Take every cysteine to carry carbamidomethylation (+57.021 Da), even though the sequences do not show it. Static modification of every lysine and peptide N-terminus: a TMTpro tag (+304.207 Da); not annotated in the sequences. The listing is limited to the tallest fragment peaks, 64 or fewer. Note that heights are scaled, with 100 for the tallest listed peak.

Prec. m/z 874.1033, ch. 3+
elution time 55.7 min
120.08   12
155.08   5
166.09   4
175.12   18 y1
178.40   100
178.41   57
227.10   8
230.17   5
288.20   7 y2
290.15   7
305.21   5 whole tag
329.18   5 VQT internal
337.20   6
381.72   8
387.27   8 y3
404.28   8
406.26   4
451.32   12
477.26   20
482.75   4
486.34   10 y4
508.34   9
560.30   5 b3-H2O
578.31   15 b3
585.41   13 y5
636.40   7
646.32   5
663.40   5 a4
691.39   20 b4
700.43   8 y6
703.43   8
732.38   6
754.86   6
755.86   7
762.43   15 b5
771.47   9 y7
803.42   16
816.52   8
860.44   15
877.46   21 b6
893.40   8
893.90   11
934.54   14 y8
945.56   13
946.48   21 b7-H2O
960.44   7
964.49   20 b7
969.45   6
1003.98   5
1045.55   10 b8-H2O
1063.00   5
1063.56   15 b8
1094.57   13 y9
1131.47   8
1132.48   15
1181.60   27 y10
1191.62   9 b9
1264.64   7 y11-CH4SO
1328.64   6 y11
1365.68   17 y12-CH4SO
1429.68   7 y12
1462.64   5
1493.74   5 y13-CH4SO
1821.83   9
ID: GESLADSVQTM(ox)SCYADVVVLR (almost certain, 99%)
Modified residues: oxidation on M11; Precursor mass error: +1.4 ppm; Explained intensity: 44%

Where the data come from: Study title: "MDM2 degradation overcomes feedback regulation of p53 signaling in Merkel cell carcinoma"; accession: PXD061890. The sample analysed here came from Homo sapiens. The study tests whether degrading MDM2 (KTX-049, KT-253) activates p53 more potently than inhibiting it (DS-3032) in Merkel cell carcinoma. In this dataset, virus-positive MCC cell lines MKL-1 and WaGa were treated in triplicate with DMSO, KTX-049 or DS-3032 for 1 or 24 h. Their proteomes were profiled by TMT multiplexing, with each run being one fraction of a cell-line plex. Digestion of the proteins employed trypsin. Spectra from Orbitrap Fusion Lumos, fragmentation method HCD.